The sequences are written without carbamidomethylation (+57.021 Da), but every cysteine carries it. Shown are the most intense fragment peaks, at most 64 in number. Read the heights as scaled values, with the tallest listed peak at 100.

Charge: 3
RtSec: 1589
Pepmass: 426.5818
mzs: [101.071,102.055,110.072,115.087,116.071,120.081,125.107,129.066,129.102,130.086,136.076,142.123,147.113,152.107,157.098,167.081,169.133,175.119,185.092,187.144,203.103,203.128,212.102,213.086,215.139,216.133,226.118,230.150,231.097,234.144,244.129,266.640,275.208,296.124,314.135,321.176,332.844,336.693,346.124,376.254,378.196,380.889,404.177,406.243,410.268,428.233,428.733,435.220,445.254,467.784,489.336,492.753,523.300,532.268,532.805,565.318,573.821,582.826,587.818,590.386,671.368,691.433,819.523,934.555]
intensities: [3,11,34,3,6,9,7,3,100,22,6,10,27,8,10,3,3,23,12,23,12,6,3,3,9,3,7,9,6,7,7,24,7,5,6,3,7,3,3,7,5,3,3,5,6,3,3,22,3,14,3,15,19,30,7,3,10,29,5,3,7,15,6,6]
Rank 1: LTEDKTTLTKK
Reliability: near certain
Molecular formula: C55H100N14O20; Calculated mass: 1276.7238 Da; Error: -0.2 ppm; Backbone bonds with an ion: 10 of 10; Source protein: EF-hand calcium-binding domain-containing protein 6 (EFCAB6, Q5THR3); Residues the ladder does not order: none
Explained peaks:
102.055	imm. E
129.102	y1-H2O
130.086	y1-NH3
147.113	y1
187.144	a2
215.139	b2
275.208	y2
346.124	TED internal
376.254	y3
410.268	y7²⁺
467.784	y8²⁺
489.336	y4
523.300	y9-H2O²⁺
573.821	y10-H2O²⁺
582.826	y10²⁺
590.386	y5
691.433	y6
819.523	y7
934.555	y8

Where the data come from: The sample derives from Homo sapiens. Sample details: material: ejaculated spermatozoa. Proteolysis: trypsin. Ions fragmented via HCD.